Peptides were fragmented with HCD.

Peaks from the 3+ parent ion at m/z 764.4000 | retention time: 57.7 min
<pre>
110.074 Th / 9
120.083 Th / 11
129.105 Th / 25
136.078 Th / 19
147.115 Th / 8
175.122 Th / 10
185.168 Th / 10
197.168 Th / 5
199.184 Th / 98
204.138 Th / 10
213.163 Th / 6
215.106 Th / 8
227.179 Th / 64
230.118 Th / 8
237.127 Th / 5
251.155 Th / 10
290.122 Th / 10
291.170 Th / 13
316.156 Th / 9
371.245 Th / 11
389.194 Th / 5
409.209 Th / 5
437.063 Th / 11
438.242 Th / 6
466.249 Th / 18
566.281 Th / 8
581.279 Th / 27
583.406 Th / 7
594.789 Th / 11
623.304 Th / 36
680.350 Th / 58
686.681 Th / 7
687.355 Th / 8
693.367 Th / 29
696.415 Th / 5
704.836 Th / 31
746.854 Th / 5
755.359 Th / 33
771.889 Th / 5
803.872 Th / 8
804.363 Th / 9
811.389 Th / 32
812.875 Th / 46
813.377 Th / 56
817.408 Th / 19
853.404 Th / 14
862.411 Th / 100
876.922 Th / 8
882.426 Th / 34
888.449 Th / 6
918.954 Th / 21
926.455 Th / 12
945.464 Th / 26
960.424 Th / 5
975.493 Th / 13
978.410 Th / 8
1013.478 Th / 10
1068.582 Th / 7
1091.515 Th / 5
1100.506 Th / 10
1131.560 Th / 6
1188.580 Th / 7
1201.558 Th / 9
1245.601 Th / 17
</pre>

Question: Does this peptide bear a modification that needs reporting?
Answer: No modifications to list.

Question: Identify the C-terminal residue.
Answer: Lysine, written K.

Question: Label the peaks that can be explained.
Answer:
* 110.07 = imm H
* 120.08 = imm F
* 129.11 = y1-H2O
* 136.08 = imm Y
* 147.12 = y1
* 185.17 = int(IV-CO)
* 199.18 = int(II-CO)
* 204.14 = y2
* 213.16 = int(IV)
* 215.11 = int(VD)
* 227.18 = int(II)
* 291.17 = y3
* 316.16 = int(VDT)
* 409.21 = y9²⁺
* 438.24 = y4
* 566.28 = y12²⁺
* 594.79 = y13²⁺
* 623.30 = y14²⁺
* 680.35 = y8
* 693.37 = y21³⁺
* 704.84 = y15²⁺
* 746.85 = y16-NH3²⁺
* 755.36 = y16²⁺
* 803.87 = y17-H2O²⁺
* 804.36 = y17-NH3²⁺
* 812.88 = y17²⁺
* 813.38 = y17²⁺ M+1
* 817.41 = y9
* 853.40 = y18-H2O²⁺
* 862.41 = y18²⁺
* 888.45 = y10
* 918.95 = y19²⁺
* 945.46 = y11
* 975.49 = y20²⁺
* 1131.56 = y12
* 1188.58 = y13
* 1245.60 = y14

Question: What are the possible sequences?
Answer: GRKIIVDTYGGWGAHGGGAFSGK, 0.99